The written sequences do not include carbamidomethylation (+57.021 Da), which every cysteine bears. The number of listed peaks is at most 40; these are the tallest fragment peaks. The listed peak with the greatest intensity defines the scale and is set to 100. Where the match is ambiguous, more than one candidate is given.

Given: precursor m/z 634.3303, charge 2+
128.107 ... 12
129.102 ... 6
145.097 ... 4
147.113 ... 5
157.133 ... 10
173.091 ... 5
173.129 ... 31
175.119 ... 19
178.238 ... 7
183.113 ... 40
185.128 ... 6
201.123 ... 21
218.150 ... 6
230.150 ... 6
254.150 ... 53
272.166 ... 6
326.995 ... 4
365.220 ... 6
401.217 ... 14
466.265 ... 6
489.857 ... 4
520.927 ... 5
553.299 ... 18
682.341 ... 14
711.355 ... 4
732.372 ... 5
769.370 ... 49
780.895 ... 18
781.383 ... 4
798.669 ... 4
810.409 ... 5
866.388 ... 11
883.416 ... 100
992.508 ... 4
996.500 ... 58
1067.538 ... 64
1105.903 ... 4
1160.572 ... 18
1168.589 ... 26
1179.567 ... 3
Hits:
1. VTALNSESTFAK	0.99
Formula: C55H90N14O20 | Mass error: +0.4 ppm | Explained intensity: 79% | Bonds covered: 11 of 11 | Measured neutral mass: 1266.646 Da
Explained peaks: 147.113 [y1], 218.150 [y2], 365.220 [y3], 466.265 [y4], 553.299 [y5], 682.341 [y6], 769.370 [y7], 883.416 [y8], 996.500 [y9], 1067.538 [y10], 1168.589 [y11], 201.123 [b2], 129.102 [y1-H2O], 866.388 [y8-NH3], 183.113 [b2-H2O], 254.150 [b3-H2O], 173.129 [a2], 145.097 [TA-CO internal], 157.133 [AL-CO internal], 173.091 [TA internal], 185.128 [AL internal]

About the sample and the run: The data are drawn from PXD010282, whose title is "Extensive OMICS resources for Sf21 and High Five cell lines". Organisms in this study: Spodoptera frugiperda and Trichoplusia ni. enzyme=trypsin. Fragment peaks have been charge-reduced to 1+ wherever their charge could be determined.